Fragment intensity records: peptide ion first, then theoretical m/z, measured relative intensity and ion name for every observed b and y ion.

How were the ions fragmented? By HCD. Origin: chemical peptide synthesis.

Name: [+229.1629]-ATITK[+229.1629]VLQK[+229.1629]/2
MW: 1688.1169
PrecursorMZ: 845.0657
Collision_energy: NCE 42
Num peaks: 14
301.207 55 b1
376.276 100 y1
402.255 81 b2
487.326 34 b5 2+
504.334 48 y2
515.339 32 b3
537.376 12 y5 2+
593.402 15 b7 2+
616.387 28 b4
617.418 51 y3
716.487 29 y4
973.645 50 b5
1072.713 42 b6
1073.745 17 y5

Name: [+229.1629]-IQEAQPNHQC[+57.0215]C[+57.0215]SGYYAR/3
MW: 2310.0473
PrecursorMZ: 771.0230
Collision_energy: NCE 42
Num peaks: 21
175.119 43 y1
246.156 10 y2
343.254 46 b1
409.219 11 y3
471.313 50 b2
572.283 4 y4
574.307 10 b8 2+
600.355 100 b3
629.304 13 y5
638.336 5 b9 2+
651.261 6 y10 2+
671.393 72 b4
716.336 18 y6
718.351 4 b10 2+
799.451 77 b5
876.367 19 y7
1010.547 17 b7
1036.397 39 y8
1164.456 21 y9
1301.515 4 y10
1512.611 4 y12

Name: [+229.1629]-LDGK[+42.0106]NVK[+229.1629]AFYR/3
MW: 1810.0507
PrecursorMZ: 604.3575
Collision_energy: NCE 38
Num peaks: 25
175.119 33 y1
338.182 5 y2
343.208 3 b4 2+
343.254 24 b1
400.229 3 b5 2+
449.763 2 b6 2+
457.276 6 y5 2+
458.281 100 b2
485.251 4 y3
506.811 3 y6 2+
515.303 4 b3
556.288 7 y4
563.832 4 y7 2+
628.392 17 b7 2+
648.885 2 y8 2+
663.911 15 b8 2+
677.396 90 y9 2+
685.408 5 b4
734.909 32 y10 2+
737.445 9 b9 2+
799.451 7 b5
818.977 10 b10 2+
898.520 2 b6
913.546 3 y5
1126.657 1 y7